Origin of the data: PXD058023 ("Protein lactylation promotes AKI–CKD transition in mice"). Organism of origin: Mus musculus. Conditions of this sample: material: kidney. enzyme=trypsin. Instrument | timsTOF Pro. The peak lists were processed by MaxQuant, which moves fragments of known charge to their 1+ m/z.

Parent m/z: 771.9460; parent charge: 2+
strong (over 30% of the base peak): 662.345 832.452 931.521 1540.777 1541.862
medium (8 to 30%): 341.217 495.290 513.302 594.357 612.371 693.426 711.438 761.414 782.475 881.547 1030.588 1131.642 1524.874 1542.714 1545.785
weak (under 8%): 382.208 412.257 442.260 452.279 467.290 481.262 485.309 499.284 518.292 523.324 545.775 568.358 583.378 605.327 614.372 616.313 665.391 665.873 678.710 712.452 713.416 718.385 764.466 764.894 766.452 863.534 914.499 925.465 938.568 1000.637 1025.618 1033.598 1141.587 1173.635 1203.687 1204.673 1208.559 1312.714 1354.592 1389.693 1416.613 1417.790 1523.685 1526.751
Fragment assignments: b3 at 341.217, b4 at 412.257, a5 at 485.309, b5-H2O at 495.290, b5 at 513.302, y5 at 518.292, b6-H2O at 594.357, y6 at 605.327, b6 at 612.371, y7 at 662.345, y14(2+) at 665.873, b7-H2O at 693.426, b7 at 711.438, y8 at 761.414, b8-H2O at 764.466, b8 at 782.475, y9 at 832.452, b9-H2O at 863.534, b9 at 881.547, y10-NH3 at 914.499, y10 at 931.521, b10 at 938.568, y11 at 1030.588, y12 at 1131.642, y14-H2O at 1312.714
Likeliest peptide: VLQATVVAVGSGGK(+72.02)GK 75%
Neutral mass: 1541.877 Da